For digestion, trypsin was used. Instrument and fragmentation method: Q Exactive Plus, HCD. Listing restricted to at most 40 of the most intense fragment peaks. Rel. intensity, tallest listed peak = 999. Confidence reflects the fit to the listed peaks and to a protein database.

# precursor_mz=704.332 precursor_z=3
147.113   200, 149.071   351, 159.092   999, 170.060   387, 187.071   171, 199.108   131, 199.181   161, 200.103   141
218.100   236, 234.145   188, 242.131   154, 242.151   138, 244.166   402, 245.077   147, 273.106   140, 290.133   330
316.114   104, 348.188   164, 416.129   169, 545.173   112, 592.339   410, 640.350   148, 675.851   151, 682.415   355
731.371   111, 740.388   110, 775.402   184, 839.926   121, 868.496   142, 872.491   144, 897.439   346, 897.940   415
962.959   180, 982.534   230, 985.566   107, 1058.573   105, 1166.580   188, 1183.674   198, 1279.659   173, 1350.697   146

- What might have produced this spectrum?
  1) WMDEAQALDTADRFINSK (prob. 99%)

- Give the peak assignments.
  159.092 -> imm W, 897.940 -> y16 2+ iso1, 897.439 -> y16 2+, 290.133 -> a2, 147.113 -> y1, 234.145 -> y2, 1166.580 -> y10, 775.402 -> y14 2+, 962.959 -> y17 2+, 1279.659 -> y11, 348.188 -> y3, 675.851 -> y12 2+, 1350.697 -> y12, 839.926 -> y15 2+, 731.371 -> y13-NH3 2+, 316.114 -> int. DEA

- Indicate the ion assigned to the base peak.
  The ion at m/z 159.092 is imm W, corresponding to the immonium ion of tryptophan.

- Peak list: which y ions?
  y1, y2, y3, y10, y11, y12, y14, y15, y16 and y17.